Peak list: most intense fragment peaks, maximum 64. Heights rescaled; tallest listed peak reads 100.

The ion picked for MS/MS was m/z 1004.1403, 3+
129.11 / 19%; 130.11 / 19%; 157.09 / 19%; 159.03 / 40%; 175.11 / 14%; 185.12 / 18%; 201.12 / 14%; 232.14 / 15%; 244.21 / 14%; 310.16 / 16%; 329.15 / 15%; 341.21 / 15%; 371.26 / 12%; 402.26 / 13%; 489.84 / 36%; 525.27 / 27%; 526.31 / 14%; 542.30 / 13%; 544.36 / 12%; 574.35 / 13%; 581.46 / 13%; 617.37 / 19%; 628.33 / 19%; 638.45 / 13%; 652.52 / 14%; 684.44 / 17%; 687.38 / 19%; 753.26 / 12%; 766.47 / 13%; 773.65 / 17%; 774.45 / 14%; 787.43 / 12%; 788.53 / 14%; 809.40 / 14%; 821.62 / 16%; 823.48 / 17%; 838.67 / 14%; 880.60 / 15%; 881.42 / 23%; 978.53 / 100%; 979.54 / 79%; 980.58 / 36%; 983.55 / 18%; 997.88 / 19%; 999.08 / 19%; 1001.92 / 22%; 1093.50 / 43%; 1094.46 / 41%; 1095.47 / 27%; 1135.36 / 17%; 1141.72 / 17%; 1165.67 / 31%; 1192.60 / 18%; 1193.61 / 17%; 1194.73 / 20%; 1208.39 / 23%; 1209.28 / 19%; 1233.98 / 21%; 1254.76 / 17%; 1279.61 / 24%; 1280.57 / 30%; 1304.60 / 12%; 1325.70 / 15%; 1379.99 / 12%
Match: ALPSNQDTSFENIQWSVDPGADLSQYK, high, 90%
Mods: none
Formula: C132H196N34O47
Calculated mass: 3009.3992 Da
Mass error: -0.0 ppm
Bonds covered: 12 of 26
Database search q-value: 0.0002
Protein match: DNA endonuclease RBBP8 (Rbbp8, Q80YR6)
Residues: 639-665
Identified fragments:
y1-H2O: 129.11
a2: 157.09
imm W: 159.03
b2: 185.12
y2: 310.16
a4: 341.21
y9++: 489.84
y4: 525.27
y5: 638.45
y6: 753.26
b14++: 773.65
y14-H2O++: 788.53
b8-H2O: 809.40
y8: 881.42
y9: 978.53
y9 13C: 979.54
y10: 1093.50
y11: 1192.60
y12: 1279.61
b12: 1304.60

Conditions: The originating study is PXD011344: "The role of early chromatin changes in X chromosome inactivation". Origin (species): Mus musculus. The proteins were cleaved with trypsin. MS instrument: Orbitrap Fusion | fragmentation: HCD. Fragment m/z values are accurate only to about 0.5.